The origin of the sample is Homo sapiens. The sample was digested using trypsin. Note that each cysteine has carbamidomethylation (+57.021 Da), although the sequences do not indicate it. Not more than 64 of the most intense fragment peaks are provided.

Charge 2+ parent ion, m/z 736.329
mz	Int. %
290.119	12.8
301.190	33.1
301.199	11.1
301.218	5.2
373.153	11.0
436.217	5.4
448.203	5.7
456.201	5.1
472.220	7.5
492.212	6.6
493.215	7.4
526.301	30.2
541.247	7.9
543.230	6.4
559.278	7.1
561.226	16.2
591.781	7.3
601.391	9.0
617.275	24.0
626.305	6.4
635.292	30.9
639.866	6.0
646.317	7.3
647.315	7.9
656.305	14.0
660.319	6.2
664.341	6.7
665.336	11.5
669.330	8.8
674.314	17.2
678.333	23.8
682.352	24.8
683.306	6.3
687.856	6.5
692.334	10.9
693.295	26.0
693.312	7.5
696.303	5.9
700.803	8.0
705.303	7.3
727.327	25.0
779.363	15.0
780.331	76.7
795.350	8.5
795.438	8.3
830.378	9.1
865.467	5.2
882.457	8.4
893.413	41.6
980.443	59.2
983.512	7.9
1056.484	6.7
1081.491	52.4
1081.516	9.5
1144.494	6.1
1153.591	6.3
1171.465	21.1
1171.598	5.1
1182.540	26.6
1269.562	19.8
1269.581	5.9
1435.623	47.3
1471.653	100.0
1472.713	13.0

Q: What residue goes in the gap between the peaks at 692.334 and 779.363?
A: Observed 87.029, residue mass 87.032, matched to serine (S).

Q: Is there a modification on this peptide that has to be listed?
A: Yes - phosphorylation on S9.

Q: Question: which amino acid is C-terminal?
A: The residue is lysine (K).

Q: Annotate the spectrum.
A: y3 301.190 | y5 526.301 | y6 693.295 | y7 780.331 | y8 893.413 | y9 980.443 | y10 1081.491 | y10^2+ 541.247 | y11 1182.540 | y11^2+ 591.781 | y12 1269.581 | y12^2+ 635.292 | y13^2+ 700.803 | b3 290.119 | b5 492.212 | b7 692.334 | b8 779.363 | b11 1171.465 | y7-H3PO4 682.352 | y8-H3PO4 795.438 | y9-H3PO4 882.457 | y10-H3PO4 983.512 | y12-H3PO4 1171.598 | b4-H2O 373.153 | b6-H2O 561.226 | b7-H2O 674.314 | prec-H2O^2+ 727.327 | prec 1471.653

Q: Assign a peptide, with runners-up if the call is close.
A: AMSTTSISS[Phospho]PQPGK
Estimated probability: 99%